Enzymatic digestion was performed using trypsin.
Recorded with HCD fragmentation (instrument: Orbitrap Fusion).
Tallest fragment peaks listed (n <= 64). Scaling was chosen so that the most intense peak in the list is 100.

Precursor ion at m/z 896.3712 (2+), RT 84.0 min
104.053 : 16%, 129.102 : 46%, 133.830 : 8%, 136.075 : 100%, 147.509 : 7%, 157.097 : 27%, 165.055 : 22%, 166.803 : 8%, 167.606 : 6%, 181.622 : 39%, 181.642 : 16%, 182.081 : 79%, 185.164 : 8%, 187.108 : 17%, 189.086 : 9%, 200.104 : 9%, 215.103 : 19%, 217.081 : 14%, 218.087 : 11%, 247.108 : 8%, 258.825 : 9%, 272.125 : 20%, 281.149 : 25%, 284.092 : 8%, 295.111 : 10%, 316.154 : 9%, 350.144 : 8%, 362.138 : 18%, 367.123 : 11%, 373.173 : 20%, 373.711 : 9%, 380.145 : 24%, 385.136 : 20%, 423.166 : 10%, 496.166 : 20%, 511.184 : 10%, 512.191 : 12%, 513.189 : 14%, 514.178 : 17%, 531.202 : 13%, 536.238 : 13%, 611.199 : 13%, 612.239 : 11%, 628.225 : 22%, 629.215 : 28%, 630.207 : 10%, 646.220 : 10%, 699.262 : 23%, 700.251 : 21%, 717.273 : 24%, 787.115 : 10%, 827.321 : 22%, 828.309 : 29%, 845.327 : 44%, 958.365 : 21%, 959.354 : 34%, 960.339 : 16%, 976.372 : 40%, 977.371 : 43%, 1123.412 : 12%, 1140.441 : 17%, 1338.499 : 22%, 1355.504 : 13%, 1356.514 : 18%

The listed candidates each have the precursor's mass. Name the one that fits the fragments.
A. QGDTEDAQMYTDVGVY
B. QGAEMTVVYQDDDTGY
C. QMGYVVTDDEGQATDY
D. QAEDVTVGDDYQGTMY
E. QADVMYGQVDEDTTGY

Choose A, QGDTEDAQMYTDVGVY. Matched ions (b and y): 8 for A, 2 for B, 1 for C, 2 for D and 2 for E.

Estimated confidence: secure
Assignments: 182.081 is y1; 281.149 is y2; 531.202 is b5; 646.220 is b6; 717.273 is b7; 845.327 is b8; 976.372 is b9; 1355.504 is b12; 284.092 is b3-NH3; 385.136 is b4-NH3; 513.189 is b5-H2O; 514.178 is b5-NH3; 628.225 is b6-H2O; 629.215 is b6-NH3; 699.262 is b7-H2O; 700.251 is b7-NH3; 827.321 is b8-H2O; 828.309 is b8-NH3; 958.365 is b9-H2O; 959.354 is b9-NH3; 1338.499 is b12-NH3; 129.102 is internal-VG-CO; 157.097 is internal-VG; 187.108 is internal-DV-CO; 189.086 is internal-DT-CO; 200.104 is internal-AQ; 215.103 is internal-DV; 217.081 is internal-DT; 272.125 is internal-DVG; 295.111 is internal-MY; 373.173 is internal-TDVG; 380.145 is internal-YTD; 423.166 is internal-QMY; 511.184 is internal-MYTD; 104.053 is imm M; 136.075 is imm Y; 977.371 is b9 isotope; 1356.514 is b12 isotope